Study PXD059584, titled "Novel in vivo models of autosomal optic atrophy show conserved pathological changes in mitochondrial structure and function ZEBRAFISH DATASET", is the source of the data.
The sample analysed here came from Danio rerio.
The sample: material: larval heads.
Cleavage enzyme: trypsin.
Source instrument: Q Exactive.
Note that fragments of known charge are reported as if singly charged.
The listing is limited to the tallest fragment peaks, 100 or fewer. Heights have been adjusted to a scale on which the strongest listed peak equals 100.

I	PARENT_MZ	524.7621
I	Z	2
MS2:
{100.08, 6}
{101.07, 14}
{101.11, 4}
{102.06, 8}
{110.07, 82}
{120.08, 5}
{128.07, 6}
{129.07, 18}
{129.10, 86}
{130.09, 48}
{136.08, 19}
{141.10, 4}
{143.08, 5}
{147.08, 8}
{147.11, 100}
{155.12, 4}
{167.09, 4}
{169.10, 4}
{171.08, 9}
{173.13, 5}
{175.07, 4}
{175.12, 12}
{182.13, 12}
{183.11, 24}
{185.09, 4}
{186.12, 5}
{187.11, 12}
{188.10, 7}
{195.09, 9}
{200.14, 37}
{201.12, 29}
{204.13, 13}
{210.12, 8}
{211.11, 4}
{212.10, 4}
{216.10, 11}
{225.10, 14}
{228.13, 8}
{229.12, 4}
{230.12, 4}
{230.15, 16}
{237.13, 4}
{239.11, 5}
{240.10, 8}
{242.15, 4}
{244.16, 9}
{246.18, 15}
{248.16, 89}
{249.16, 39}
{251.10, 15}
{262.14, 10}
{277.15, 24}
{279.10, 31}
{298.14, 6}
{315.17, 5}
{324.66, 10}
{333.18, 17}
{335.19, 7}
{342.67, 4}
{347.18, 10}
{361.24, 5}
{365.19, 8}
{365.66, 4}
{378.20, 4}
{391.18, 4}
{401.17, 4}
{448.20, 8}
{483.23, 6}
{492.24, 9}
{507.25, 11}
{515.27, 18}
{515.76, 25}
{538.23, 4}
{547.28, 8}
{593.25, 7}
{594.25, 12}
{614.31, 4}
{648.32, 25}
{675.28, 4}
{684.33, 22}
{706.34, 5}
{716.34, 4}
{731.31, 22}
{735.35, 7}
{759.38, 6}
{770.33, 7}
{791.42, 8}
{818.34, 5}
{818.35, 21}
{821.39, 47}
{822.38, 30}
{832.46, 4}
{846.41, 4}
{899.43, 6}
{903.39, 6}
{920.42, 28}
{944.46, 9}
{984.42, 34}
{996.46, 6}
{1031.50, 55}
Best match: NLHHVDADK (prob. 99%)
Modifications: none
Calculated monoisotopic mass: 1047.5098 Da
Precursor error: -0.1 ppm
Protein match: Titin isoform X1 (ttn.1, A0AC58GHJ4)
Location: 11694-11702
Residues whose order the peaks leave open: N1-L2
Ions assigned: 147.11 -> y1; 129.10 -> y1-H2O; 110.07 -> imm H; 130.09 -> y1-NH3; 821.39 -> y7; 200.14 -> a2; 515.76 -> p-H2O²⁺; 684.33 -> y6; 333.18 -> y3; 347.18 -> b3-H2O; 262.14 -> y2; 365.19 -> b3; 448.20 -> y4; 210.12 -> b2-H2O; 228.13 -> b2; 547.28 -> y5; 315.17 -> y3-H2O; 716.34 -> b6; 101.11 -> imm K; 211.11 -> b2-NH3; 342.67 -> y6²⁺; 401.17 -> int(VDAD)